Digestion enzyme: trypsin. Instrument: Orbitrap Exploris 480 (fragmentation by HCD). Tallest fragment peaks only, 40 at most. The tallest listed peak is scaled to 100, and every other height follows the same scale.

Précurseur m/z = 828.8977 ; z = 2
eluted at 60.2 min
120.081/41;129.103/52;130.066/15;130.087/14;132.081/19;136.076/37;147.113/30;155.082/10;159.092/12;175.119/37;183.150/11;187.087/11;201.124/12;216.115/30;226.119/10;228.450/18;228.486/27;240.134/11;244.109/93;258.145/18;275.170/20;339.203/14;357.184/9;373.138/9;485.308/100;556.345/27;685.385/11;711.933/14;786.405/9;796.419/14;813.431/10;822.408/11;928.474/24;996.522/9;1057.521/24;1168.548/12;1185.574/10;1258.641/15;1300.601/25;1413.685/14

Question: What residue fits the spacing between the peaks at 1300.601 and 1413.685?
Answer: The two peaks differ by 113.084; this matches leucine or isoleucine (L/I), residue mass 113.084.

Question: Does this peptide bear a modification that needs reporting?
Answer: Negative.

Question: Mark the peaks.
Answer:
- 129.103: y1-H2O
- 130.087: y1-NH3
- 147.113: y1
- 159.092: Imm-W
- 216.115: a2
- 244.109: b2
- 258.145: y2-NH3
- 275.170: y2
- 339.203: internal-PLQ
- 373.138: internal-DQE
- 485.308: y4
- 556.345: y5
- 685.385: y6
- 796.419: y7-NH3
- 928.474: y8
- 1057.521: y9
- 1168.548: y10-NH3
- 1185.574: y10
- 1300.601: y11
- 1413.685: y12

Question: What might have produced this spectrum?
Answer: GWLDQEDQEAPLQK [99%]

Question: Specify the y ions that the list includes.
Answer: y1, y2, y4, y5, y6, y8, y9, y10, y11 and y12.

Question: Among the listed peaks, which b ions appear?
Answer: b2.

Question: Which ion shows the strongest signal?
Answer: m/z 485.308 is y4: the last 4 residues (PLQK), charge 1+.